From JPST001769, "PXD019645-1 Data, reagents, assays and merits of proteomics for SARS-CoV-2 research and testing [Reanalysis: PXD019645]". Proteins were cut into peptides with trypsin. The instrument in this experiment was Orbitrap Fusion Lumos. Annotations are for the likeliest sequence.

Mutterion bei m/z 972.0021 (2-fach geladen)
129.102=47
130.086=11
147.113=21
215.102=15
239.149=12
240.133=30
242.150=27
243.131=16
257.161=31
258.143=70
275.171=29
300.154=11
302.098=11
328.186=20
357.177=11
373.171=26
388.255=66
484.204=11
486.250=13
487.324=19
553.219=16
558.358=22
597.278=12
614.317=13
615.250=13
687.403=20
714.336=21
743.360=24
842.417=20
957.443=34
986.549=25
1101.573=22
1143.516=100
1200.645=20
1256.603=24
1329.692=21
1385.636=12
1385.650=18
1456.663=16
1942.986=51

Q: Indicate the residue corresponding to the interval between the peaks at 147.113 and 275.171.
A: The gap is 128.058, which matches glutamine (Q), residue mass 128.059.

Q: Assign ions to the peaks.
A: 147.113 y1 +K; 275.171 y2 +Q; 388.255 y3 +L; 487.324 y4 +V; 558.358 y5 +A; 687.403 y6 +E; 986.549 y9 +GEI; 1101.573 y10 +D; 1200.645 y11 +V; 1329.692 y12 +E; 258.143 b2 +KE; 373.171 b3 +D; 486.250 b4 +L; 614.317 b5 +Q; 743.360 b6 +E; 842.417 b7 +V; 957.443 b8 +D; 1143.516 b10 +GE; 1256.603 b11 +I; 1385.650 b12 +E; 1456.663 b13 +A; 129.102 y1-H2O; 130.086 y1-NH3; 257.161 y2-H2O; 240.133 b2-H2O; 597.278 b5-NH3; 1942.986 precursor; 215.102 int VD; 242.150 int LQ; 243.131 int EI; 300.154 int GEI; 302.098 int DGE; 357.177 int DLQ

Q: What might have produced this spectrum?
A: KEDLQEVDGEIEAVLQK (almost certain, 99%)

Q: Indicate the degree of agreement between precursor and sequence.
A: +0.1 ppm, based on a calculated m/z of 972.0020.

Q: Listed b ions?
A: b2, b3, b4, b5, b6, b7, b8, b10, b11, b12 and b13.

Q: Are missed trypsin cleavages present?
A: The chain stayed uncut after K1, which makes 1.